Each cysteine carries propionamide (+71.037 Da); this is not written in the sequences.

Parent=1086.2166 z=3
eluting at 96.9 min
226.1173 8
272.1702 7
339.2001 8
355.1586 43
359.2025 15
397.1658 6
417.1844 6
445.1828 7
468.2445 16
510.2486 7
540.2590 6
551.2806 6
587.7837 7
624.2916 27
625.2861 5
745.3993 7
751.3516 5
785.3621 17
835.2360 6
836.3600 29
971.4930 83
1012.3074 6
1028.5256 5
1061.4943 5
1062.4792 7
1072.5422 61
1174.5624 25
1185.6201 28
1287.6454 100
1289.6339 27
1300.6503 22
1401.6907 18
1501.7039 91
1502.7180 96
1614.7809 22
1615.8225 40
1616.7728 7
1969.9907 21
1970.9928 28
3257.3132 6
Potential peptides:
1. MQHLNPDPQLIPEQITTDITPECLVSPR 99%
Elemental formula: C141H230N38O46S2; Theoretical neutral mass: 3255.6268 Da; Precursor mass error: +0.4 ppm; Share of listed intensity explained: 66%; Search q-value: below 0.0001; From protein: Fermitin family homolog 2 (FERMT2, Q96AC1); Position in protein: 498-525; Protein's organism: Homo sapiens; Measured neutral mass: 3255.628 Da
Labelled peaks: {"226.1173": "internal-PQ", "272.1702": "y2", "339.2001": "internal-PQL", "355.1586": "internal-PEQ", "359.2025": "y3", "397.1658": "b3", "468.2445": "internal-IPEQ", "510.2486": "b4", "551.2806": "internal-PDPQL", "587.7837": "b10^2+", "624.2916": "b5", "745.3993": "y6", "836.3600": "b7", "971.4930": "y8", "1061.4943": "b9", "1072.5422": "y9", "1174.5624": "b10", "1185.6201": "y10", "1287.6454": "b11", "1300.6503": "y11", "1401.6907": "y12", "1615.8225": "y14", "1969.9907": "y17", "1970.9928": "y17 isotope"}

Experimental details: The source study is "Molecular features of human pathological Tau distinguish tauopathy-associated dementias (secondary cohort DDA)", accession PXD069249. The biological source of the sample is Homo sapiens. Conditions of this sample: material: brain tissue, Brodmann area 39; extract: sarkosyl-insoluble fraction; clinical group: Pick's disease. Protein digestion was performed with trypsin. The instrument was Q Exactive HF, and the fragmentation method was HCD.